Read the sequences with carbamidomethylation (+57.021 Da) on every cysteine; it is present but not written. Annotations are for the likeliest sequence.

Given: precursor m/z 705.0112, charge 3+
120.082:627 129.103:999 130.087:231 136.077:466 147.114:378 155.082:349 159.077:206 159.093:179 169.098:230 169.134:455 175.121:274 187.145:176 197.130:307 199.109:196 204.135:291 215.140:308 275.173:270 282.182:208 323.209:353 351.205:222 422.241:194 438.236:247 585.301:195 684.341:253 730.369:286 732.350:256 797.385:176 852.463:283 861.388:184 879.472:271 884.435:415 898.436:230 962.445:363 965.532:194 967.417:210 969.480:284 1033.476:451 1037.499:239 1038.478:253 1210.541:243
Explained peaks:
147.114: y1 +K
204.135: y2 +G
275.173: y3 +A
438.236: y4 +Y
585.301: y5 +F
732.350: y6 +M(ox)
861.388: y7 +E
962.445: y8 +T
1033.476: y9 +A
215.140: b2 +IT
730.369: b7
884.435: b9 +PG
129.103: y1-H2O
130.087: y1-NH3
797.385: y7-CH4SO
898.436: y8-CH4SO
969.480: y9-CH4SO
197.130: b2-H2O
187.145: a2
155.082: internal-PG
169.098: internal-AP
351.205: internal-PGPV
422.241: internal-PGPVA
120.082: imm F
136.077: imm Y
ID: ITANCVAPGPVATEM(ox)FYAGK
Match confidence: confident
Next best: none close
Modified residues: oxidation on M15 | Chemical formula: C93H145N23O29S2 | Theoretical neutral mass: 2112.0020 Da | Share of listed intensity explained: 68% | Bonds covered: 12 of 19 | Neutral mass: 2112.012 Da | Stretches of unproven order: I1-T2, A3-A7, P8-G9, P10-V11

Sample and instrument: The specimen is from Arabidopsis thaliana. Sample details: strain: Col-0; genotype: wild type; material: seedlings (cotyledons); treatment: lincomycin; time: 6 days after sowing; extract: soluble protein fraction. The digest was prepared with trypsin. Tandem mass spectra were obtained on Q Exactive.